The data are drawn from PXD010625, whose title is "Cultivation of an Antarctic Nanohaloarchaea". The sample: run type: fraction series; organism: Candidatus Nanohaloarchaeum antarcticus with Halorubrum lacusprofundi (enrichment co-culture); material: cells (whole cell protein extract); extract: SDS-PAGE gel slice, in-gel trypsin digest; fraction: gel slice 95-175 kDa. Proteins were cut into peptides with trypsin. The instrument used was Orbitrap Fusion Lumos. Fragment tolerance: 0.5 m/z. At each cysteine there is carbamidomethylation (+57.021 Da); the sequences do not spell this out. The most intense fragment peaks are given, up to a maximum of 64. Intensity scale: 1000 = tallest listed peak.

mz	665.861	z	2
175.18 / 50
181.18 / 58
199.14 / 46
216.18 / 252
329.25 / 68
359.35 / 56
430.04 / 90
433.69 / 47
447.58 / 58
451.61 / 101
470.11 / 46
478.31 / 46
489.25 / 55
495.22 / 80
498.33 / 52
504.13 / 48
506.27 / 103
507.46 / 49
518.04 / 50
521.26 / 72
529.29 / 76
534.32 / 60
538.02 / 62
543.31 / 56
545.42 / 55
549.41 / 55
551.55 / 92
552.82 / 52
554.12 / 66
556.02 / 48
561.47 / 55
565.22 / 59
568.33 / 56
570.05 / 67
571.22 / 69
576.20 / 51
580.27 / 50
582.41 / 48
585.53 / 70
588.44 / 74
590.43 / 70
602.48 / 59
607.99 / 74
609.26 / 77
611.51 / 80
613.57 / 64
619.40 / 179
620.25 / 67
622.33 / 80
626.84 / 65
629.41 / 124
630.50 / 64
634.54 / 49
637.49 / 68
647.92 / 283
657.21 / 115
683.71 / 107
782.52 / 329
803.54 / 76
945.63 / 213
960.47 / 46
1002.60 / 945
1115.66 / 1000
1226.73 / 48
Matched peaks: y(1) (175.18); y(3) (359.35); y(4) (506.27); y(5) (619.40); y(6) (782.52); y(7) (945.63); y(8) (1002.60); y(9) (1115.66); y(10)²⁺ (622.33); b(2) (216.18); b(3) (329.25); b(5) (549.41); y(4)-NH3 (489.25); y(5)-NH3 (602.48); y(10)-NH3 (1226.73); b(2)-NH3 (199.14); prec-H2O²⁺ (657.21); y(5) M+1 (620.25)
Call: SQLGYYLFAIR
Conf.: very strong, 99%
Alternative assignments: none
Modifications: none
Molecular formula: C64H95N15O16
Matched intensity: 54%
Neutral mass: 1329.707 Da
Order not shown by the fragments: A9-I10